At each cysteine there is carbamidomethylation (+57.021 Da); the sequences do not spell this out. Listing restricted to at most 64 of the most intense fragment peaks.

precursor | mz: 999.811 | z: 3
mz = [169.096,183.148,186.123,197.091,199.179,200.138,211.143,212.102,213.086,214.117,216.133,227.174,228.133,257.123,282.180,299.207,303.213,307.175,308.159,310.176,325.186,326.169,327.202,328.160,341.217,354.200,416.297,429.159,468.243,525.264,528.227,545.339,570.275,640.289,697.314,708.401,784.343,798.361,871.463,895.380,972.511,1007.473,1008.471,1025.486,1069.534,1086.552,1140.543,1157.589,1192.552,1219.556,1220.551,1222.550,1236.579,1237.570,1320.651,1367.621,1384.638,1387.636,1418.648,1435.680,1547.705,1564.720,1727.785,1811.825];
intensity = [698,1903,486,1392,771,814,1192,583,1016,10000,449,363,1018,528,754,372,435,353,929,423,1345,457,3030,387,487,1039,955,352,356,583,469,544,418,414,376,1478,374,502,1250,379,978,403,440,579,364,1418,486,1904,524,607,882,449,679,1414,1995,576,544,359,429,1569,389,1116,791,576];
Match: SKMPDSEVAGQASVLIFPDLNTGN(deam)NTYK - good
Intensity explained: 15%
Cleavages seen: 10 of 27
From protein: Phosphate acetyltransferase (Fjoh_3529, A5FE25)
Residues: 622-649
Organism: Flavobacterium johnsoniae
Observed mass: 2996.411 Da
Residues whose order the peaks leave open: S1-K2, M3-V14, P18-D19, L20-N21, N25-T26, Y27-K28
Marked peaks:
* 216.13 = b2
* 310.18 = y2
* 525.26 = y4
* 640.29 = y5
* 697.31 = y6
* 798.36 = y7
* 895.38 = y8-NH3
* 1007.47 = y9-H2O
* 1008.47 = y9-NH3
* 1025.49 = y9
* 1219.56 = y11-H2O
* 1220.55 = y11-NH3
* 1237.57 = y11
* 1367.62 = y12-NH3
* 1384.64 = y12
* 1387.64 = b14

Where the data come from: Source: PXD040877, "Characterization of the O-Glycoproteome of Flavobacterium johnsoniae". The specimen is from Flavobacterium johnsoniae UW101. Sample conditions: strain: UW101; material: soluble fraction; extract: SDS-PAGE gel bands, trypsin digest. Cleavage enzyme: trypsin. Note that the instrument was Orbitrap Fusion Lumos.